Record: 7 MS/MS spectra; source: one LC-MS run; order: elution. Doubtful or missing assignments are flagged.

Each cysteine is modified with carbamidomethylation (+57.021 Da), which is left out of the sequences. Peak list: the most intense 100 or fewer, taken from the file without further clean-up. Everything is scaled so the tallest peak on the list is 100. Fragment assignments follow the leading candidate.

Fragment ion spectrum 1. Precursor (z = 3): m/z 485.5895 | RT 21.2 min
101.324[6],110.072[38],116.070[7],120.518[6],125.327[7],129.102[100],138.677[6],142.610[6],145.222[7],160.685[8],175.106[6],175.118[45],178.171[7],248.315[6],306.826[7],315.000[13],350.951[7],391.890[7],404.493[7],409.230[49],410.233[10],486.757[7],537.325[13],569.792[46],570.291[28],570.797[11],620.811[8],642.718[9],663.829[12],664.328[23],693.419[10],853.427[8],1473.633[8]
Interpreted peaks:
| m/z | ion |
|---|---|
| 175.118 | y1 |
| 409.230 | y3 |
| 537.325 | y4 |
| 693.419 | y6 |
| 569.792 | y10^2+ |
| 663.829 | y12^2+ |
| 110.072 | immonium H |
| 410.233 | y3 13C |
| 570.291 | y10^2+ 13C |
| 570.797 | y10^2+ 13C2 |
Peptide matches:
- KSTPSTCGVKPHR, high, 99%

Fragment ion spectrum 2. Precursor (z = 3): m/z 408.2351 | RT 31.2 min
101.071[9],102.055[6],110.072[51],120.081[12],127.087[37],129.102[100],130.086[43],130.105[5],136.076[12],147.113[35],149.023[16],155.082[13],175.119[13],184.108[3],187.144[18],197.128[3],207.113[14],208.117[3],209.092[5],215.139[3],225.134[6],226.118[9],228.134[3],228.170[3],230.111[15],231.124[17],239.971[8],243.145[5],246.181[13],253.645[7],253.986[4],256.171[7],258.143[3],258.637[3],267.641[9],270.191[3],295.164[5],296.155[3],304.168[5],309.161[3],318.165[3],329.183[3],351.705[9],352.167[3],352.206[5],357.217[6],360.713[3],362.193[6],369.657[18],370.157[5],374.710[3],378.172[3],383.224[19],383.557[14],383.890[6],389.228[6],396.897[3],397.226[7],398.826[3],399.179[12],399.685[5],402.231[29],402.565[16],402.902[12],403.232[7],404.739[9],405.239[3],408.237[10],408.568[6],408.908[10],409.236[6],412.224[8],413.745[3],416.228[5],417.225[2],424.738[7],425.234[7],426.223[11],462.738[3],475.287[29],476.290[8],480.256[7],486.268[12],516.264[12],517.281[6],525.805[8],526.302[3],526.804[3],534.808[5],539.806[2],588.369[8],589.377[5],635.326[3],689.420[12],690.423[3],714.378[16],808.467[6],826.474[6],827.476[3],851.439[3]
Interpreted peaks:
| m/z | ion |
|---|---|
| 147.113 | y1 |
| 246.181 | y2 |
| 475.287 | y4 |
| 588.369 | y5 |
| 689.420 | y6 |
| 826.474 | y7 |
| 413.745 | y7^2+ |
| 534.808 | y9^2+ |
| 389.228 | y10^3+ |
| 155.082 | b2 |
| 397.226 | b4 |
| 267.641 | b5^2+ |
| 635.326 | b6 |
| 318.165 | b6^2+ |
| 374.710 | b7^2+ |
| 425.234 | b8^2+ |
| 129.102 | y1-H2O |
| 130.086 | y1-NH3 |
| 228.170 | y2-H2O |
| 357.217 | y3-NH3 |
| 808.467 | y7-H2O |
| 404.739 | y7-H2O^2+ |
| 525.805 | y9-H2O^2+ |
| 516.264 | b5-H2O |
| 258.637 | b5-H2O^2+ |
| 309.161 | b6-H2O^2+ |
| 416.228 | b8-H2O^2+ |
| 480.256 | b9-H2O^2+ |
| 127.087 | a2 |
| 402.231 | p-H2O^3+ |
| 408.237 | p^3+ |
| 187.144 | int(TL-CO) |
| 197.128 | int(TL-H2O) |
| 215.139 | int(TL) |
| 228.134 | int(QV) |
| 243.145 | int(NK) |
| 329.183 | int(TQV) |
| 101.071 | immonium Q |
| 110.072 | immonium H |
| 130.105 | y1-H2O 13C |
| 402.565 | p-H2O^3+ 13C |
| 402.902 | p-H2O^3+ 13C2 |
| 405.239 | y7-H2O^2+ 13C |
| 408.568 | p^3+ 13C |
| 476.290 | y4 13C |
| 526.302 | y9-H2O^2+ 13C |
| 526.804 | y9-H2O^2+ 13C2 |
| 589.377 | y5 13C |
| 690.423 | y6 13C |
| 827.476 | y7 13C |
Peptide matches:
- GPNKHTLTQVK, high, 99%

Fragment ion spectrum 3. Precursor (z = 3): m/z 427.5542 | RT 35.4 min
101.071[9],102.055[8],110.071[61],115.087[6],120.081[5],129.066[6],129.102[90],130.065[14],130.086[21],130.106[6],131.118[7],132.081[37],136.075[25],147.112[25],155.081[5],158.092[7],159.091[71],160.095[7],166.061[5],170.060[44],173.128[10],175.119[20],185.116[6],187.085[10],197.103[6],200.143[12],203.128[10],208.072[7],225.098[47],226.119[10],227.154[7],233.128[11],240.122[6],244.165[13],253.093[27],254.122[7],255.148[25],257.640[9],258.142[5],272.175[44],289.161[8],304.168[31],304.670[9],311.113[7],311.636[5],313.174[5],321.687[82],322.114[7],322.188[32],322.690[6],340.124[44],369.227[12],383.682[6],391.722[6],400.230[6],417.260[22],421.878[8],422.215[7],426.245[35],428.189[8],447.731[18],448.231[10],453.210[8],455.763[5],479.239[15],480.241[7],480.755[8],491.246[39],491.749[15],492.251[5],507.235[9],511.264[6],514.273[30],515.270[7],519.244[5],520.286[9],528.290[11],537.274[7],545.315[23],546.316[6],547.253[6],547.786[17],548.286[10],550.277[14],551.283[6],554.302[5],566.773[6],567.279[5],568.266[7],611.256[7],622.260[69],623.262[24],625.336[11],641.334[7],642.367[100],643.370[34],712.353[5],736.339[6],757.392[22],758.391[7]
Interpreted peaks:
| m/z | ion |
|---|---|
| 147.112 | y1 |
| 417.260 | y3 |
| 545.315 | y4 |
| 642.367 | y5 |
| 321.687 | y5^2+ |
| 757.392 | y6 |
| 447.731 | y7^2+ |
| 491.246 | y8^2+ |
| 547.786 | y9^2+ |
| 736.339 | b6 |
| 129.102 | y1-H2O |
| 130.086 | y1-NH3 |
| 400.230 | y3-NH3 |
| 528.290 | y4-NH3 |
| 625.336 | y5-NH3 |
| 313.174 | y5-NH3^2+ |
| 272.175 | a2 |
| 421.878 | p-NH3^3+ |
| 322.114 | int(SHD-H2O) |
| 340.124 | int(SHD) |
| 453.210 | int(ISHD) |
| 101.071 | immonium Q |
| 110.071 | immonium H |
| 159.091 | immonium W |
| 130.106 | y1-H2O 13C |
| 160.095 | immonium W 13C |
| 322.188 | y5^2+ 13C |
| 322.690 | y5^2+ 13C2 |
| 422.215 | p-NH3^3+ 13C |
| 448.231 | y7^2+ 13C |
| 491.749 | y8^2+ 13C |
| 492.251 | y8^2+ 13C2 |
| 546.316 | y4 13C |
| 548.286 | y9^2+ 13C |
| 643.370 | y5 13C |
| 758.391 | y6 13C |
Peptide matches:
- WISHDPQNRK, high, 99%

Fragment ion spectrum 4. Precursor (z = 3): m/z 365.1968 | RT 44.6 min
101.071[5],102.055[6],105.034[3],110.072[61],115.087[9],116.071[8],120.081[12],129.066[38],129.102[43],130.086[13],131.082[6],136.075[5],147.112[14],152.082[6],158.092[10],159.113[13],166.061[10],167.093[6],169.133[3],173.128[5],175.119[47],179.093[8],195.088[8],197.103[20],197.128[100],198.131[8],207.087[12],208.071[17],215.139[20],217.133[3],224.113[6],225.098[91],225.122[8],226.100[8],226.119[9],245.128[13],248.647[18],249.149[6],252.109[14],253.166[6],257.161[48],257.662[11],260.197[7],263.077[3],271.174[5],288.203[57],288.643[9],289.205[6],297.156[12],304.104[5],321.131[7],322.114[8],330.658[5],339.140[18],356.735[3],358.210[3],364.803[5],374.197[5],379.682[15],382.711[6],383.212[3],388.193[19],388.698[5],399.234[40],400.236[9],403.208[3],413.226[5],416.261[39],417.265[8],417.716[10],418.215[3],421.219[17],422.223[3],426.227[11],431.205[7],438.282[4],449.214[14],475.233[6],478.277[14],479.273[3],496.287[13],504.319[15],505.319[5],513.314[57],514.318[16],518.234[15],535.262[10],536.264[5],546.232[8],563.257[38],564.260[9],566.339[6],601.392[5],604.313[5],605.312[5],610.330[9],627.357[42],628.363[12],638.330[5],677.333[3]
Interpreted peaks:
| m/z | ion |
|---|---|
| 175.119 | y1 |
| 288.203 | y2 |
| 416.261 | y3 |
| 513.314 | y4 |
| 257.161 | y4^2+ |
| 627.357 | y5 |
| 382.711 | y6^2+ |
| 426.227 | y7^2+ |
| 158.092 | y1-NH3 |
| 271.174 | y2-NH3 |
| 399.234 | y3-NH3 |
| 496.287 | y4-NH3 |
| 248.647 | y4-NH3^2+ |
| 610.330 | y5-NH3 |
| 374.197 | y6-NH3^2+ |
| 417.716 | y7-NH3^2+ |
| 225.122 | b2-H2O |
| 449.214 | b4-H2O |
| 563.257 | b5-H2O |
| 330.658 | b6-H2O^2+ |
| 102.055 | a1 |
| 215.139 | a2 |
| 197.103 | int(SH-CO) |
| 207.087 | int(SH-H2O) |
| 224.113 | int(HN-CO) |
| 225.098 | int(SH) |
| 226.119 | int(PQ) |
| 252.109 | int(HN) |
| 321.131 | int(SHN-H2O) |
| 339.140 | int(SHN) |
| 101.071 | immonium Q |
| 110.072 | immonium H |
| 226.100 | int(SH) 13C |
| 249.149 | y4-NH3^2+ 13C |
| 257.662 | y4^2+ 13C |
| 289.205 | y2 13C |
| 383.212 | y6^2+ 13C |
| 400.236 | y3-NH3 13C |
| 417.265 | y3 13C |
| 418.215 | y7-NH3^2+ 13C |
| 514.318 | y4 13C |
| 564.260 | b5-H2O 13C |
| 628.363 | y5 13C |
Peptide matches:
- EISHNPQIR, high, 99%

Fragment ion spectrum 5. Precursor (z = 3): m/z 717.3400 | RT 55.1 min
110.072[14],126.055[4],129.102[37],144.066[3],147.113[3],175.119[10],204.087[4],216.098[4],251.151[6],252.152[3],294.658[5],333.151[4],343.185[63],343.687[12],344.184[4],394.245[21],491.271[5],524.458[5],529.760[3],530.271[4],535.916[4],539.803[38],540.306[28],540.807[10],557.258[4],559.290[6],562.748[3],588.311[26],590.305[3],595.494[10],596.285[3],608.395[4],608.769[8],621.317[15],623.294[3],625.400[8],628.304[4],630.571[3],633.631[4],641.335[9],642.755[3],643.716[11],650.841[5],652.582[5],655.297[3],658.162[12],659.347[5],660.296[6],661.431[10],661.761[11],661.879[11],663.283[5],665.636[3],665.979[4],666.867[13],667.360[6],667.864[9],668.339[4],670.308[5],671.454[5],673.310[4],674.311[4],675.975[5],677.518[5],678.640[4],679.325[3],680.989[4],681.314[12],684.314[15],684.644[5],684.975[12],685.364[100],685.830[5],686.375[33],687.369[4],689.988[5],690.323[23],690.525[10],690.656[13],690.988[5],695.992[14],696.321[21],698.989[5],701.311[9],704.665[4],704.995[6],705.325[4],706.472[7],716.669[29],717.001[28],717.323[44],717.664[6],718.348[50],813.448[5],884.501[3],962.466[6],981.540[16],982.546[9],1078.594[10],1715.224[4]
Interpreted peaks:
| m/z | ion |
|---|---|
| 175.119 | y1 |
| 588.311 | y5 |
| 294.658 | y5^2+ |
| 685.364 | y6 |
| 343.185 | y6^2+ |
| 813.448 | y7 |
| 884.501 | y8 |
| 981.540 | y9 |
| 491.271 | y9^2+ |
| 1078.594 | y10 |
| 539.803 | y10^2+ |
| 667.360 | y13^2+ |
| 668.339 | y6-NH3 |
| 394.245 | int(PPAK) |
| 343.687 | y6^2+ 13C |
| 540.306 | y10^2+ 13C |
| 540.807 | y10^2+ 13C2 |
| 667.864 | y13^2+ 13C |
| 982.546 | y9 13C |
Peptide matches:
- (carb)-NTN(deam)NNQSPSAPPAKPPSTQR, very low, 25%
- (carb)-N(deam)TNNNQSPSAPPAKPPSTQR, very low, 20%
- (carb)-NTNN(deam)NQSPSAPPAKPPSTQR, very low, 20%
- (carb)-NTNNN(deam)QSPSAPPAKPPSTQR, very low, 15%
Positional isomers that this scan does not fully resolve.

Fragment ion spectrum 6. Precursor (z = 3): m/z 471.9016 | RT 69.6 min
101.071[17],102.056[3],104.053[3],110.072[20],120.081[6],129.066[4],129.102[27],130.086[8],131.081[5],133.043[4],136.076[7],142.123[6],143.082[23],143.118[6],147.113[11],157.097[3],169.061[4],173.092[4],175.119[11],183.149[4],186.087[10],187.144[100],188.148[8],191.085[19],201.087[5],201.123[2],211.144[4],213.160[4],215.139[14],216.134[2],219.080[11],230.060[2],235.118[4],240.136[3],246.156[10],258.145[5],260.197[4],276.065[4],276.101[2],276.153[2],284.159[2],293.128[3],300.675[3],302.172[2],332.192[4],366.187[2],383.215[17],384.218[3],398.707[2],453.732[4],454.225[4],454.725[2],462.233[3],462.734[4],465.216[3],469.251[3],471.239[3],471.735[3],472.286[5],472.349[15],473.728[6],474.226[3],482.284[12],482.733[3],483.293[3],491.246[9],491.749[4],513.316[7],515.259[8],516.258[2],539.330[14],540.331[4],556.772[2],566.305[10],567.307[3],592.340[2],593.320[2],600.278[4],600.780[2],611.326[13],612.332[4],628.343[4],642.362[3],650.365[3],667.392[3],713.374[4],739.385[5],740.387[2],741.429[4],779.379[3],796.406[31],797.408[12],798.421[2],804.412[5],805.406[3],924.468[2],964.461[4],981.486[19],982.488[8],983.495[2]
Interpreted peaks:
| m/z | ion |
|---|---|
| 175.119 | y1 |
| 246.156 | y2 |
| 383.215 | y3 |
| 482.284 | y4 |
| 611.326 | y5 |
| 739.385 | y6 |
| 796.406 | y7 |
| 398.707 | y7^2+ |
| 924.468 | y8 |
| 462.734 | y8^2+ |
| 981.486 | y9 |
| 491.246 | y9^2+ |
| 556.772 | y10^2+ |
| 600.278 | y11^2+ |
| 215.139 | b2 |
| 302.172 | b3 |
| 366.187 | y3-NH3 |
| 593.320 | y5-H2O |
| 779.379 | y7-NH3 |
| 453.732 | y8-H2O^2+ |
| 454.225 | y8-NH3^2+ |
| 964.461 | y9-NH3 |
| 482.733 | y9-NH3^2+ |
| 284.159 | b3-H2O |
| 187.144 | a2 |
| 186.087 | int(GQ) |
| 191.085 | int(SM-CO) |
| 201.123 | int(IS) |
| 219.080 | int(SM) |
| 276.101 | int(SMG) |
| 101.071 | immonium Q |
| 102.056 | immonium E |
| 104.053 | immonium M |
| 110.072 | immonium H |
| 188.148 | a2 13C |
| 384.218 | y3 13C |
| 454.725 | y8-NH3^2+ 13C |
| 491.749 | y9^2+ 13C |
| 600.780 | y11^2+ 13C |
| 612.332 | y5 13C |
| 740.387 | y6 13C |
| 797.408 | y7 13C |
| 982.488 | y9 13C |
| 983.495 | y9 13C2 |
Peptide matches:
- TISMGQGQEVHAR, high, 99%

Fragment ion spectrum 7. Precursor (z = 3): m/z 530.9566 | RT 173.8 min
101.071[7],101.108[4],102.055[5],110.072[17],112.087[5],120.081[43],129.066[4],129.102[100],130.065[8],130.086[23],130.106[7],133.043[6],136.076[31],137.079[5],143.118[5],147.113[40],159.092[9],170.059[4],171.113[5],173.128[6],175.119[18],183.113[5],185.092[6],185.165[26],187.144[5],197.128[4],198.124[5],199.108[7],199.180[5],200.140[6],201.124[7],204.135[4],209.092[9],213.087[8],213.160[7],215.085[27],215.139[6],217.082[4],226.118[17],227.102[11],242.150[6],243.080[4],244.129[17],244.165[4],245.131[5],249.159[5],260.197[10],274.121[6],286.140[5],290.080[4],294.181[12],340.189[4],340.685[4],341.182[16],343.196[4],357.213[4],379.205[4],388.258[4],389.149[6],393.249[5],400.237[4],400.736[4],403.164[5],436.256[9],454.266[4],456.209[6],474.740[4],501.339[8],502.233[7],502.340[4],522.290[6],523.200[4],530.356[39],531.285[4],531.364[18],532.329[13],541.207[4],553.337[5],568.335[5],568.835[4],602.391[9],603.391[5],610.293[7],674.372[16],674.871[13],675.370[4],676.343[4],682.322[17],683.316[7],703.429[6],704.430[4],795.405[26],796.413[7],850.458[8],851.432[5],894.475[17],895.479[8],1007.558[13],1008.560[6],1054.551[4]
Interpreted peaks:
| m/z | ion |
|---|---|
| 147.113 | y1 |
| 294.181 | y2 |
| 393.249 | y3 |
| 197.128 | y3^2+ |
| 522.290 | y4 |
| 682.322 | y5 |
| 795.405 | y6 |
| 894.475 | y7 |
| 1007.558 | y8 |
| 568.335 | y9^2+ |
| 674.372 | y11^2+ |
| 244.129 | b2 |
| 341.182 | b3 |
| 456.209 | b4 |
| 129.102 | y1-H2O |
| 130.086 | y1-NH3 |
| 226.118 | b2-H2O |
| 227.102 | b2-NH3 |
| 340.189 | b6-H2O^2+ |
| 340.685 | b6-NH3^2+ |
| 101.108 | a1 |
| 357.213 | int(N(deam)KL) |
| 389.149 | int(CEV) |
| 403.164 | int(LCE) |
| 454.266 | int(PN(deam)KL) |
| 502.233 | int(VLCE) |
| 553.337 | int(PN(deam)KLV) |
| 102.055 | immonium E |
| 120.081 | immonium F |
| 133.043 | immonium C(cam) |
| 130.106 | y1-H2O 13C |
| 245.131 | b2 13C |
| 568.835 | y9^2+ 13C |
| 674.871 | y11^2+ 13C |
| 675.370 | y11^2+ 13C2 |
| 796.413 | y6 13C |
| 895.479 | y7 13C |
| 1008.560 | y8 13C |
Peptide matches:
- KDPN(deam)KLVLCEVFK, high, 99%

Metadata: The sample originates from Homo sapiens. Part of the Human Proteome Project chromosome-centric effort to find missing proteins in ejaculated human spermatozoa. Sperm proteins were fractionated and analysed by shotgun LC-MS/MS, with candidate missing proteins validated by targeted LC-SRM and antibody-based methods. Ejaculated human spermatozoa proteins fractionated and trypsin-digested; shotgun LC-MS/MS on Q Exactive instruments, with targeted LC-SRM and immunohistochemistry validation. The sample: material: ejaculated spermatozoa. The digesting enzyme was trypsin. The fragments were produced by HCD.